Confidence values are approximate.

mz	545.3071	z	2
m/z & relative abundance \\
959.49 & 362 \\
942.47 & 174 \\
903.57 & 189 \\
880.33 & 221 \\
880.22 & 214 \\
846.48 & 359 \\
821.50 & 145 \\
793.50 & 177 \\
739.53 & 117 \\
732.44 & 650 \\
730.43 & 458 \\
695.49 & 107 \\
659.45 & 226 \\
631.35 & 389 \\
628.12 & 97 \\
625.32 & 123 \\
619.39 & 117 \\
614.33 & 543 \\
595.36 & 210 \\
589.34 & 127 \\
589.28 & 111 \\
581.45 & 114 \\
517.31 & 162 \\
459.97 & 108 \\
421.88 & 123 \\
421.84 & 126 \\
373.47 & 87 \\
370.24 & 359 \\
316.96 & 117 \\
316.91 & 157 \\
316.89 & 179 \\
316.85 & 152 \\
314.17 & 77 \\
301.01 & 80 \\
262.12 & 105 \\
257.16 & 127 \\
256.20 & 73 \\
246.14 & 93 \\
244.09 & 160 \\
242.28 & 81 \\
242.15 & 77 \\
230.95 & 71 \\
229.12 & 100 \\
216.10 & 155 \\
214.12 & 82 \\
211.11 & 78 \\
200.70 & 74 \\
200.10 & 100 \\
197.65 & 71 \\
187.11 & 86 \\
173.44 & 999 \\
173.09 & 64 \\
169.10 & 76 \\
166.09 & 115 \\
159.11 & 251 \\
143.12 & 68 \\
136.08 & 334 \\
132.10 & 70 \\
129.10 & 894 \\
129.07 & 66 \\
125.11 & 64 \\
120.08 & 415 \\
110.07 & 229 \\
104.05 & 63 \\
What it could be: {"KQIFNVNNL": "almost certain"}
Precursor mass error: +1.7 ppm
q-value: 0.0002
Source protein: ATP-dependent RNA helicase DDX18 (DDX18, Q9NVP1)
Protein positions: 596-604
Taxon: Homo sapiens
Precursor neutral mass: 1088.600 Da
Fragment matches: 132.10 is y1; 246.14 is y2; 257.16 is b2; 370.24 is b3; 517.31 is b4; 631.35 is b5; 730.43 is b6; 229.12 is y2-NH3; 614.33 is b5-NH3; 120.08 is imm(F)

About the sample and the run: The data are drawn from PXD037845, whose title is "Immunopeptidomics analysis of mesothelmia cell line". Sample species: Homo sapiens. No protease digestion was performed before the peptides were measured. The experiment used Orbitrap Fusion as its mass spectrometer.